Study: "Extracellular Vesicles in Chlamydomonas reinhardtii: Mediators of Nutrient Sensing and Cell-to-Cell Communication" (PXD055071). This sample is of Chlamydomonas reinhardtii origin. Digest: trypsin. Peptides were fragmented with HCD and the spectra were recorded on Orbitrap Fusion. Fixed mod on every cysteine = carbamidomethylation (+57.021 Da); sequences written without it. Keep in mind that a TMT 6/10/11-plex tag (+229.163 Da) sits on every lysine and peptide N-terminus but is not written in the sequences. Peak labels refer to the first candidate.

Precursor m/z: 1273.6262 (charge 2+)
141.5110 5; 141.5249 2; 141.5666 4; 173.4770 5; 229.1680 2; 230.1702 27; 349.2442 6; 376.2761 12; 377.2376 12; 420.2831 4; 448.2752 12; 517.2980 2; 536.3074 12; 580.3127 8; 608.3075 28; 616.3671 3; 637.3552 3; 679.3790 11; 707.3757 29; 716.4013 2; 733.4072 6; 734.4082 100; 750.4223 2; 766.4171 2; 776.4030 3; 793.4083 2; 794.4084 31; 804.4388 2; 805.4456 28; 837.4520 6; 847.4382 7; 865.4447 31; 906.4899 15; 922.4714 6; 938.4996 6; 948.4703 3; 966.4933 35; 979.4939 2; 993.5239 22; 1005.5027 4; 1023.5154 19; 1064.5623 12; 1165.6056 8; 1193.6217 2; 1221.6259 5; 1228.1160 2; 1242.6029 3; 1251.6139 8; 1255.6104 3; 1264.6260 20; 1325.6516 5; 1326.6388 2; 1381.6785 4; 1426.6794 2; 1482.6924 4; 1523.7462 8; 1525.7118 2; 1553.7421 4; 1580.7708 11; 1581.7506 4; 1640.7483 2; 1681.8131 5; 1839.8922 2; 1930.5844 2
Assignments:
m/z 230.1702: cleaved tag
m/z 349.2442: a_1
m/z 376.2761: y_1
m/z 377.2376: b_1
m/z 420.2831: a_2
m/z 448.2752: b_2
m/z 536.3074: y_2
m/z 580.3127: a_3
m/z 608.3075: b_3
m/z 637.3552: y_3
m/z 679.3790: a_4
m/z 707.3757: b_4
m/z 716.4013: y_4-H2O
m/z 734.4082: y_4
m/z 766.4171: a_5
m/z 776.4030: b_5-H2O
m/z 794.4084: b_5
m/z 805.4456: y_5
m/z 837.4520: a_6
m/z 847.4382: b_6-H2O
m/z 865.4447: b_6
m/z 906.4899: y_6
m/z 938.4996: a_7
m/z 966.4933: b_7
m/z 993.5239: y_7
m/z 1005.5027: b_8-H2O
m/z 1023.5154: b_8
m/z 1064.5623: y_8
m/z 1165.6056: y_9
m/z 1193.6217: a_10
m/z 1221.6259: b_10
m/z 1264.6260: precursor-H2O^2
m/z 1325.6516: y_10
m/z 1426.6794: y_11
m/z 1482.6924: b_12
m/z 1523.7462: y_12
m/z 1553.7421: b_13
m/z 1580.7708: y_13
m/z 1640.7483: b_14
m/z 1681.8131: y_14
m/z 1839.8922: y_16
Potential peptides:
* FACVSATGPTCTASTAPTCK: confident, 99%
Modified residues: only the fixed ones; Molecular formula: C101[13C]8H178N26[15N]2O35S3; Precursor mass error: -0.1 ppm; Cleavages seen: 19 of 19; Species: Chlamydomonas reinhardtii; Neutral mass: 2545.238 Da; Order taken from the database: none